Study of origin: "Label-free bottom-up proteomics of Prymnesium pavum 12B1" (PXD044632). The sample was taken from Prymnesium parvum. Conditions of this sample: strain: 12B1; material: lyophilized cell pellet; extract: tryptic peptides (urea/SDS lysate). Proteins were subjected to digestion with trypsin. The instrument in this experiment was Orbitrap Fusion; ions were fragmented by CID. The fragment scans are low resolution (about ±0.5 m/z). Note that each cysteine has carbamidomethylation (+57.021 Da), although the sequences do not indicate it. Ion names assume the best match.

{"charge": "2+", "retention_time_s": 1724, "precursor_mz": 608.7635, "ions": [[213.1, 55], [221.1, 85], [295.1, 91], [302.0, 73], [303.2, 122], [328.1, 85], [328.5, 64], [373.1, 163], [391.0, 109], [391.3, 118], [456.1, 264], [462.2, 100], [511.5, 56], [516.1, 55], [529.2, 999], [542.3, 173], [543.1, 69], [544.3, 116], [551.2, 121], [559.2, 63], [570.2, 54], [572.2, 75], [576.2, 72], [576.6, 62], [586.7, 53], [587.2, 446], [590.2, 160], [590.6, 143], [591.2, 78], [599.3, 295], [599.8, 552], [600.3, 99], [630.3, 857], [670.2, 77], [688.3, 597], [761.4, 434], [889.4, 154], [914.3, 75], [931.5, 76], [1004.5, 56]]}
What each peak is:
303.2 y2
529.2 y4
630.3 y5
761.4 y6
889.4 y7
1004.5 y8
551.2 y9(2+)
213.1 b2
328.1 b3
456.1 b4
587.2 b5
688.3 b6
914.3 b8
542.3 y9-H2O(2+)
570.2 b5-NH3
670.2 b6-H2O
559.2 a5
599.8 precursor-H2O(2+)
Candidates:
* DPDQMTPEQR 99%
Mods: none
Molecular formula: C48H77N15O20S
Calculated monoisotopic mass: 1215.5190 Da
Mass error: -5.4 ppm
Measured neutral mass: 1215.512 Da
Order not fixed by the main ion series: P7-E8, Q9-R10